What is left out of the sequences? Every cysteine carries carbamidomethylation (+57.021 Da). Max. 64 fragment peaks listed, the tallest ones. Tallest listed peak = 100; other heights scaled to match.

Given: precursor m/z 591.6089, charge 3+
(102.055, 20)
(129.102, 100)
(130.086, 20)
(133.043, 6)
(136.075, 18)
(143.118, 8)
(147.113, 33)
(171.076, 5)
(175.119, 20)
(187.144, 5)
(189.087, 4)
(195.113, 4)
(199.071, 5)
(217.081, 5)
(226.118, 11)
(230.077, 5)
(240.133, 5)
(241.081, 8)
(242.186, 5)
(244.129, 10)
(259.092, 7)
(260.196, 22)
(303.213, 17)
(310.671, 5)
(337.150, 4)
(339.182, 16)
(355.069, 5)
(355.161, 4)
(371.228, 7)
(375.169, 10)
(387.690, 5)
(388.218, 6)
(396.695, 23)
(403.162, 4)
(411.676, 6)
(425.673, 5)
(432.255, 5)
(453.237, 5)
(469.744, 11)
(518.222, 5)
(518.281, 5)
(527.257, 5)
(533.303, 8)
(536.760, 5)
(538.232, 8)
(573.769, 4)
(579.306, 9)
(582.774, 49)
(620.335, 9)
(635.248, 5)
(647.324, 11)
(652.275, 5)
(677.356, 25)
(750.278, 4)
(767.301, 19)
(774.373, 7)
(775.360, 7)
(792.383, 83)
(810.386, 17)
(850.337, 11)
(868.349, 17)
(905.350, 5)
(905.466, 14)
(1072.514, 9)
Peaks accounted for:
175.119: y1 +R
303.213: y2 +K
432.255: y3 +E
533.303: y4 +T
620.335: y5 +S
310.671: y5 2+
677.356: y6 +G
339.182: y6 2+
792.383: y7 +N(+0.98)
396.695: y7 2+
905.466: y8 +L
453.237: y8 2+
244.129: b2 +KD
375.169: b3 +M
538.232: b4 +Y
652.275: b5 +N
767.301: b6 +D
868.349: b7 +T
774.373: y7-H2O
775.360: y7-NH3
387.690: y7-H2O 2+
226.118: b2-H2O
635.248: b5-NH3
750.278: b6-NH3
850.337: b7-H2O
425.673: b7-H2O 2+
171.076: internal ST-H2O
189.087: internal ST
199.071: internal DT-H2O
217.081: internal DT
230.077: internal ND
102.055: Imm-E
136.075: Imm-Y
Matches:
1. KDMYNDTLN(+0.98)GSTEKR (prob. 0.99)
Mods: deamidation on N9; Molecular formula: C72H117N21O29S; Monoisotopic mass: 1771.8047 Da; Matched intensity: 51%; Precursor neutral mass: 1771.805 Da; Stretches of unproven order: K1-D2

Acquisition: The sample material stems from Homo sapiens. Sample conditions: method: strong cation exchange fractionation; extract: strong cation exchange peptide fraction; fraction: SCX fraction 4. Enzymatic digestion was performed using trypsin. Fragmentation was done with HCD.